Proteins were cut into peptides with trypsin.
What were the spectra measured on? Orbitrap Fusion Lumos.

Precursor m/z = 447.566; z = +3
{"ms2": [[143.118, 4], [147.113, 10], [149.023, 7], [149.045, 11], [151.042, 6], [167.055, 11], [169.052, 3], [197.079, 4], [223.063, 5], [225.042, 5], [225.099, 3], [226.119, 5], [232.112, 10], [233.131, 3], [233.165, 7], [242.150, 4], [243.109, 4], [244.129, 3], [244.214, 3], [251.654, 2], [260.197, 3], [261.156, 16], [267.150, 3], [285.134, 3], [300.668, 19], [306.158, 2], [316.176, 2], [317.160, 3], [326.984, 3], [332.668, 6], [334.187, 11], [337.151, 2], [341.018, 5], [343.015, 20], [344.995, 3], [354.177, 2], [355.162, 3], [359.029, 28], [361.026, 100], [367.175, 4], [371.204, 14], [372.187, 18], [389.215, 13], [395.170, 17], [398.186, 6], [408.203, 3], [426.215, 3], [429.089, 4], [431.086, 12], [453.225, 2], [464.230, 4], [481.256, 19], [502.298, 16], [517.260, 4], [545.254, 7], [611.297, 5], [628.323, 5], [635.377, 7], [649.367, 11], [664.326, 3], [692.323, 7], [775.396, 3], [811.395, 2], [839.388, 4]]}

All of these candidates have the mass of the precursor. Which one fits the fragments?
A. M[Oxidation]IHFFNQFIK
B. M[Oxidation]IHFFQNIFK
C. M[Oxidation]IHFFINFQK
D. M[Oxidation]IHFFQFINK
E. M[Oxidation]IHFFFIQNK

Which one? E, M[Oxidation]IHFFFIQNK. For the b and y ions, the match counts are 6 for A, 6 for B, 5 for C, 6 for D and 10 for E.

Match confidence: high, 99%
Ions assigned: 481.256: b4-CH4SO+; 372.187: y3-NH3+; 502.298: y4+; 261.156: y2+; 371.204: y3-H2O+; 389.215: y3+; 649.367: y5+; 334.187: b3-CH4SO+; 147.113: y1+; 545.254: b4+; 692.323: b5+; 398.186: b3+; 628.323: b5-CH4SO+; 839.388: b6+; 517.260: a4+; 244.129: y2-NH3+; 233.131: a2+; 775.396: b6-CH4SO+; 664.326: a5+; 251.654: y4++; 811.395: a6+